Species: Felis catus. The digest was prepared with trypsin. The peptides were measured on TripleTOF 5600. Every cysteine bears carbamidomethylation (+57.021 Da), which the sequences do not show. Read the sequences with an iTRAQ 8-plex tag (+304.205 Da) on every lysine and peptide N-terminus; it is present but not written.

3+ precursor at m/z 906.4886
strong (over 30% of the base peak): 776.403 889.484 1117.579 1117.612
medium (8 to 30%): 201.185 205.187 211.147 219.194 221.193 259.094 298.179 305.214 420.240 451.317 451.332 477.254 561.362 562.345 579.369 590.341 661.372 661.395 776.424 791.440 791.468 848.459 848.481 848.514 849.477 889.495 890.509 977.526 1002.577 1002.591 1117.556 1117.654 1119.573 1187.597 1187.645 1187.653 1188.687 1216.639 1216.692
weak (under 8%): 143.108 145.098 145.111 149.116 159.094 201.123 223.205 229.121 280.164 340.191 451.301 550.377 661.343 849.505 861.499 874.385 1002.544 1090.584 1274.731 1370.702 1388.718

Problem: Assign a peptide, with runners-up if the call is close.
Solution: DGLADILDVLNSPLEGPDQK (0.99)

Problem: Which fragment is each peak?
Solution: 305.214: cleaved tag, 420.240: b1, 451.317: y1, 477.254: b2, 561.362: y2-H2O, 562.345: a3, 579.369: y2, 590.341: b3, 661.372: b4, 776.403: b5, 791.468: y4, 848.481: y5, 861.499: a6, 889.495: b6, 977.526: y6, 1002.577: b7, 1090.584: y7, 1117.612: b8, 1187.653: y8, 1216.692: b9, 1370.702: y10-H2O, 1388.718: y10

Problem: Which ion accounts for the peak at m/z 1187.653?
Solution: Peak m/z 1187.653 -> y8: the last 8 residues (PLEGPDQK), charge 1+.

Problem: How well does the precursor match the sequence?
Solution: m/z calculated: 906.4988. Resulting error: -11.2 ppm.